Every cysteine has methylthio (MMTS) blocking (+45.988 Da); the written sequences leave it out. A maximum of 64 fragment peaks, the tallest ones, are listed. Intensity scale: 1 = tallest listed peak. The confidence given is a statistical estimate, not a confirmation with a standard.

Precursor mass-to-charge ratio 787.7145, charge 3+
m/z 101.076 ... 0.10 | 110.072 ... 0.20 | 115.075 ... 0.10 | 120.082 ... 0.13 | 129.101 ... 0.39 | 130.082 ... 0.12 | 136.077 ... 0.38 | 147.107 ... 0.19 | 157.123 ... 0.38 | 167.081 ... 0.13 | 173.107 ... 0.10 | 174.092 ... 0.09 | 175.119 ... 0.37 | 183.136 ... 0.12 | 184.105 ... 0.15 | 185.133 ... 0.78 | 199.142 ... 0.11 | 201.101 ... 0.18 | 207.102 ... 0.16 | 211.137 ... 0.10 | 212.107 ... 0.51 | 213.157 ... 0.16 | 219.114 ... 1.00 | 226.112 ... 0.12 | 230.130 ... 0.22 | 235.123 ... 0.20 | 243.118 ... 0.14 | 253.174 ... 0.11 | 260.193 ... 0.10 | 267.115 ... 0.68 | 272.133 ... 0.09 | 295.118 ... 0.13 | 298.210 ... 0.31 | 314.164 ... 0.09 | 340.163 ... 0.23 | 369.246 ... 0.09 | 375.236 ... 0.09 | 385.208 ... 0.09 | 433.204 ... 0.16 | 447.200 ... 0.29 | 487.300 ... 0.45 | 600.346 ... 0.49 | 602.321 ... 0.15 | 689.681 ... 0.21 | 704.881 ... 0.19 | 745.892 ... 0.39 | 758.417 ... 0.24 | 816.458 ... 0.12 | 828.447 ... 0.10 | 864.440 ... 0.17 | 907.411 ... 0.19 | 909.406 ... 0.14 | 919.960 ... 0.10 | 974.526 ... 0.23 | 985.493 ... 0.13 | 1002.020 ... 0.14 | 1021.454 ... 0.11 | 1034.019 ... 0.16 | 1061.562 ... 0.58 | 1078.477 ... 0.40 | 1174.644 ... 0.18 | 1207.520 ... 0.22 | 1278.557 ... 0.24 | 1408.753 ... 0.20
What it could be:
1. YMPNQAM[+15.9949]TPHISGTTIDAQLR, 99%
Modified residues: oxidation on M7
Calculated mass: 2360.1253 Da
Intensity explained: 33%
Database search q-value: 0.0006
Stretches of unproven order: Y1-M2, N4-Q5, A6-T8, P9-H10, G13-T14, T15-I16, A18-L20
Explained peaks:
110.072 imm. H
136.077 imm. Y
175.119 y1
267.115 a2
340.163 internal PNQ
487.300 y4
602.321 y5
689.681 y19+++
704.881 y13++
816.458 y7
864.440 y16++
919.960 y17-NH3++
974.526 y9
985.493 y18++
1002.020 y19-CH4SO++
1034.019 y19++
1061.562 y10
1174.644 y11
1408.753 y13

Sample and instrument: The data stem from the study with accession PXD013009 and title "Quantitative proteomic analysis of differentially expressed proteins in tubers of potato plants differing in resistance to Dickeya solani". Sample: Solanum tuberosum. The sample: material: tuber tissue. The sample was digested using trypsin. MS/MS acquired on Q Exactive.